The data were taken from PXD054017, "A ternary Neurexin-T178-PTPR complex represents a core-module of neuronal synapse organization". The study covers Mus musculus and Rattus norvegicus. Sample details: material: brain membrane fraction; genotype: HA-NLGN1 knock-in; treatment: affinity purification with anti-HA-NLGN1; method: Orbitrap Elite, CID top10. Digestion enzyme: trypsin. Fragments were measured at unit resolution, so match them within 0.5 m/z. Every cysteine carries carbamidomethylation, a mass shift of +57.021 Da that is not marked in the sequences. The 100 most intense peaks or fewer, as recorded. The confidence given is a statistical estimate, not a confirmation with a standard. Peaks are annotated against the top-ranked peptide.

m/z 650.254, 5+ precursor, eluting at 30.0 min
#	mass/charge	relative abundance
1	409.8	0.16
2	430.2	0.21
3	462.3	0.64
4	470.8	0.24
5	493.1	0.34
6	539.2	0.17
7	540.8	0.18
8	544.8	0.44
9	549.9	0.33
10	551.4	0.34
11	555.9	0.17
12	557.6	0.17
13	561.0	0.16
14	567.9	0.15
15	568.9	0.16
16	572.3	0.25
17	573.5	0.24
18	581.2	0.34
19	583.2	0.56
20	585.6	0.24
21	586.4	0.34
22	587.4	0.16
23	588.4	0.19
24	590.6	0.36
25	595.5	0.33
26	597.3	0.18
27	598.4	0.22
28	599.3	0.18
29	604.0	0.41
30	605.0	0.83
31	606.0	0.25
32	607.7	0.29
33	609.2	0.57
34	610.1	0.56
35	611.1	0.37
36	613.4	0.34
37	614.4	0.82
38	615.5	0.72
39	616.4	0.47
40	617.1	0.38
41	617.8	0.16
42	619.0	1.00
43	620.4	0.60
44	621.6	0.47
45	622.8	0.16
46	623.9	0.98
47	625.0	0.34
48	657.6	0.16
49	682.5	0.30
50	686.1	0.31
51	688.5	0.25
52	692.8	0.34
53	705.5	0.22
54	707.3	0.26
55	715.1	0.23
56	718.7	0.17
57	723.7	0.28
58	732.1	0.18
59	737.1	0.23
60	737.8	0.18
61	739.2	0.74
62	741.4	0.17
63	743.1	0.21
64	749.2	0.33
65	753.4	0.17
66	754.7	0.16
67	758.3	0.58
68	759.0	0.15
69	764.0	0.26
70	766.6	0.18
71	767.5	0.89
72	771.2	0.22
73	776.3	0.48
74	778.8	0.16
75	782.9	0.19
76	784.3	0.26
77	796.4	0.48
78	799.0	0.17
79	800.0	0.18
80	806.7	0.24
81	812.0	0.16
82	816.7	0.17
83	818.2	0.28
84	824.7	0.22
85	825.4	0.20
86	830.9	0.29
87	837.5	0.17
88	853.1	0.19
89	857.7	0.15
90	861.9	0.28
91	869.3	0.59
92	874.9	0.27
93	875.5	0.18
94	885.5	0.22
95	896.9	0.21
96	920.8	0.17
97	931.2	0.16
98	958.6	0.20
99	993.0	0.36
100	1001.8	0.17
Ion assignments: 462.3 = y6+, 682.5 = y8+ +GY, 739.2 = y9+ +G, 796.4 = y10+ +G, 958.6 = y23++, 597.3 = b8+, 767.5 = b20++
Putative IDs:
  GGSGGSHGGGSGFGGESGGSYGGGEEASGSGGGYGGGSGK with an aluminium ion in place of three protons (+23.958 Da); the site is not settled | 0.40